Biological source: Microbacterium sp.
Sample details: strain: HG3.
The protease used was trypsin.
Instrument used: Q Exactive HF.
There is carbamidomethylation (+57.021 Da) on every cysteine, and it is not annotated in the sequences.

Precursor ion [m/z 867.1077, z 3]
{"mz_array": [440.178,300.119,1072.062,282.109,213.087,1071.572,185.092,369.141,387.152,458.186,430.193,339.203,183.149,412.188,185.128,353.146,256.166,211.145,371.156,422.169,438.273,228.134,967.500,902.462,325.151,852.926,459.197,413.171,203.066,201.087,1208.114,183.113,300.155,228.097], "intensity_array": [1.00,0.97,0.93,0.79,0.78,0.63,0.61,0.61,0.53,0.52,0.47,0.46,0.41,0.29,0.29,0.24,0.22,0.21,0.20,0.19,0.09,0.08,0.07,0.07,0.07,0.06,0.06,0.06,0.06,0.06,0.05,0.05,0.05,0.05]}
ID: SPDSAPLQVMACENAIGATELLRR - good
Mods: only the fixed ones | Bonds covered: 6 of 23 | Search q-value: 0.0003 | Stretches of unproven order: S1-P2, P6-Q8, M10-R24
Annotated peaks:
mz,ion
183.149,int. PL-CO
185.092,b2+
185.128,int. AI
203.066,int. DS
211.145,int. PL
213.087,int. PD
228.134,int. QV
282.109,b3-H2O+
300.119,b3+
339.203,int. PLQ
369.141,b4-H2O+
371.156,int. PDSA
387.152,b4+
430.193,a5+
438.273,int. PLQV
440.178,b5-H2O+
458.186,b5+
852.926,y15++
902.462,y16++
1071.572,y19++
1208.114,y22++